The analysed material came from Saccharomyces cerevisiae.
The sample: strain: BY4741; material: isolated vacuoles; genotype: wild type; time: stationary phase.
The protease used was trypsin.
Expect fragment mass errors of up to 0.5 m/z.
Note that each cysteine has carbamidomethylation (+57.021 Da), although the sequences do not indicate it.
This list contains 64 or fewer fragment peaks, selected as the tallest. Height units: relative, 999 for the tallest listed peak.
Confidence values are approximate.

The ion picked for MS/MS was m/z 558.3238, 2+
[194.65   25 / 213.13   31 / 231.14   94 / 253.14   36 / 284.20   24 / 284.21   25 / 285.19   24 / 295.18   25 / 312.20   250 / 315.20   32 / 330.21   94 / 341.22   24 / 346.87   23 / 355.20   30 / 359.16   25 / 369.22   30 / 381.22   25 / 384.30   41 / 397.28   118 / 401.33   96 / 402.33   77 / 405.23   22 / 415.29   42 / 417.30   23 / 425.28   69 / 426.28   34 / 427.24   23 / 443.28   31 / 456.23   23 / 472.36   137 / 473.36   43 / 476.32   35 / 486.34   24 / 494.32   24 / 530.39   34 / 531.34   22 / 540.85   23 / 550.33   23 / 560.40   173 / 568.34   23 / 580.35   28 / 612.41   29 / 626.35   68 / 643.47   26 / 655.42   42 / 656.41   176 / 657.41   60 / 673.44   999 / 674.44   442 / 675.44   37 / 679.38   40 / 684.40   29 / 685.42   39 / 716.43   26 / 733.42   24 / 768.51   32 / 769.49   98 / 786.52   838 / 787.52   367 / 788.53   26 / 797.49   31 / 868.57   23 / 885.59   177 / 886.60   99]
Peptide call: ETVLNSALLR
Estimated confidence: 0.99
Lower-ranked matches: n/a
Calculated monoisotopic mass: 1114.6346 Da; Precursor mass error: -1.4 ppm; Bond coverage: 5 of 9; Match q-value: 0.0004; Protein: Probable ATP-dependent permease (ADP1, P25371); Precursor neutral mass: 1114.633 Da; Termini: one end was not made by the enzyme
Assigned peaks:
- y3, 401.33
- y4, 472.36
- y6, 673.44
- y7, 786.52
- y8, 885.59
- b2, 231.14
- b3, 330.21
- b4, 443.28
- y3-NH3, 384.30
- y6-H2O, 655.42
- y6-NH3, 656.41
- y7-H2O, 768.51
- y7-NH3, 769.49
- y8-NH3, 868.57
- b2-H2O, 213.13
- b3-H2O, 312.20
- b4-H2O, 425.28
- b6-H2O, 626.35
- a4, 415.29
- y4 M+1, 473.36
- y6-NH3 M+1, 657.41
- y6 M+1, 674.44
- y7 M+1, 787.52
- y8 M+1, 886.60